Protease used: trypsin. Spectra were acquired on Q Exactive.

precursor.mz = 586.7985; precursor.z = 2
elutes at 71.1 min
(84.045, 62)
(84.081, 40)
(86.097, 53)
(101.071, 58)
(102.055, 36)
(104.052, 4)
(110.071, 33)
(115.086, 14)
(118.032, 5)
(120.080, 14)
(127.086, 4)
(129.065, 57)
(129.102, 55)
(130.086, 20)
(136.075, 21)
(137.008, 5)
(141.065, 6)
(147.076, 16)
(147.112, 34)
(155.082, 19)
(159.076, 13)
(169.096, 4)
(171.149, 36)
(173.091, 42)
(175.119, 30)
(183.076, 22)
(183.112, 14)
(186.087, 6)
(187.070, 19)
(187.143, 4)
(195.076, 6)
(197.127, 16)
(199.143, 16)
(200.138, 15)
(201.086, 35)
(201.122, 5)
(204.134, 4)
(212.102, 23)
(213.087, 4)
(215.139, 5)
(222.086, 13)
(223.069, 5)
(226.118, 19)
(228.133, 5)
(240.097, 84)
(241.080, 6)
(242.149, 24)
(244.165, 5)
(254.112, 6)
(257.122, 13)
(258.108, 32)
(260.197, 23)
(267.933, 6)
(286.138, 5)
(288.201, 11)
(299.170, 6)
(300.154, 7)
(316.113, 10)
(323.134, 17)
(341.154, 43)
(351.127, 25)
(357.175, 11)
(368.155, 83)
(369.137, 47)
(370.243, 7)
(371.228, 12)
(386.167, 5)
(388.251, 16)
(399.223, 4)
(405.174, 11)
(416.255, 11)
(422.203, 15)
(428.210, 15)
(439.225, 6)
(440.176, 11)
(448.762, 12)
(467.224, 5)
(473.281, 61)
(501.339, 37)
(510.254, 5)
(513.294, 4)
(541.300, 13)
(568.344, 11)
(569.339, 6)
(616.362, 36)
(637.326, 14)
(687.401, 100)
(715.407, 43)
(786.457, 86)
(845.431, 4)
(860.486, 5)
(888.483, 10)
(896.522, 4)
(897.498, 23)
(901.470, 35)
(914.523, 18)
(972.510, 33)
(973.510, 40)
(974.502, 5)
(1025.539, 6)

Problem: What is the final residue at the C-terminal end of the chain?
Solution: Arginine [R].

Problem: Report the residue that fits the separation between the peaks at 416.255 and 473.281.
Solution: Difference 57.026, in line with glycine (G) (residue mass 57.021).

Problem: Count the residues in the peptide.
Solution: It has 11 residues.

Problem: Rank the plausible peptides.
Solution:
#1 EAADAELGQLR [99%]

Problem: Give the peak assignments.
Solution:
imm(E-H2O): 84.045
imm(L/I): 86.097
imm(Q): 101.071
a1: 102.055
a2: 173.091
y1: 175.119
b2-H2O: 183.076
b2: 201.086
b3-H2O: 254.112
y2: 288.201
internal LGQ: 299.170
internal ELG: 300.154
internal DAE: 316.113
b4-H2O: 369.137
y3: 416.255
internal ELGQ: 428.210
b5-H2O: 440.176
y4: 473.281
y5-NH3: 569.339
y6: 715.407
y8: 901.470
y9: 972.510
y9 isotope: 973.510
y10-H2O: 1025.539
Probable co-eluting peptide: EQQVADLQLK [z=2] - y1 147.112, b2 258.108, y2 260.197, b3 386.167, y3 388.251, y4 501.339, y5 616.362, y6 687.401, y8 914.523